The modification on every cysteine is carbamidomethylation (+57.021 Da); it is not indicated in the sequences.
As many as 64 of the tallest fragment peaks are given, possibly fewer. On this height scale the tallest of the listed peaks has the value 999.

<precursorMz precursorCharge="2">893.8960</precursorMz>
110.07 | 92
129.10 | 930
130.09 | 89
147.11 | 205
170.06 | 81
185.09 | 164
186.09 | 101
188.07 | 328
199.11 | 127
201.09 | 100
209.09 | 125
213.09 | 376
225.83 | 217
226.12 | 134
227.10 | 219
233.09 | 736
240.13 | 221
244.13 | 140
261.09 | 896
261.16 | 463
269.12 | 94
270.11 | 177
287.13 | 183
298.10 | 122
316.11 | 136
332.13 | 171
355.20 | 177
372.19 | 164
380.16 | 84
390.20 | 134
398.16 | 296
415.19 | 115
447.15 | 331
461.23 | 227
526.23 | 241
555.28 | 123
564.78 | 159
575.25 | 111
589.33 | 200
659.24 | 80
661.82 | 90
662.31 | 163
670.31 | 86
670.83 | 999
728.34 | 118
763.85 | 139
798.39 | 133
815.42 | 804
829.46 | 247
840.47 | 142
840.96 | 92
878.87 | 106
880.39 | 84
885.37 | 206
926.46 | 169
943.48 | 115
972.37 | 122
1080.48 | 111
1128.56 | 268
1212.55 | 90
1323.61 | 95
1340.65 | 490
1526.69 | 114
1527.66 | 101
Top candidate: MEADPDGQQPEKAENK
Confidence: very strong, 99%
Other contenders: n/a
Modified residues: none
Formula: C72H115N21O30S
Theoretical neutral mass: 1785.7839 Da
Share of listed intensity explained: 82%
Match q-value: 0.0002
Species: Homo sapiens
Order taken from the database: M1-E2, P5-D6, G7-Q8, P10-E11
Peak identities: 129.10 (y1-H2O); 130.09 (y1-NH3); 147.11 (y1); 185.09 (internal-DP-CO); 186.09 (internal-GQ); 199.11 (internal-PE-CO); 201.09 (internal-EA); 209.09 (internal-PE-H2O); 213.09 (internal-DP); 226.12 (internal-QP); 227.10 (internal-PE); 233.09 (a2); 244.13 (y2-NH3); 261.09 (b2); 261.16 (y2); 270.11 (internal-PDG); 298.10 (internal-EAD-H2O); 316.11 (internal-EAD); 332.13 (b3); 355.20 (internal-PEK); 372.19 (y3-H2O); 390.20 (y3); 398.16 (internal-PDGQ); 447.15 (b4); 461.23 (y4); 526.23 (internal-PDGQQ); 555.28 (internal-PEKAE); 564.78 (y10++); 589.33 (y5); 659.24 (b6); 661.82 (y12-H2O++); 662.31 (y12-NH3++); 670.83 (y12++); 728.34 (y13++); 763.85 (y14++); 798.39 (y7-NH3); 815.42 (y7); 885.37 (precursor-NH3++); 926.46 (y8-NH3); 943.48 (y8); 972.37 (b9); 1128.56 (y10); 1323.61 (y12-NH3); 1340.65 (y12); 1526.69 (y14)

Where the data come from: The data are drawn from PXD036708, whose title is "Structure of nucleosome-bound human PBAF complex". The biological source of the sample is Homo sapiens. enzyme=trypsin. Spectra from Q Exactive, fragmentation method HCD.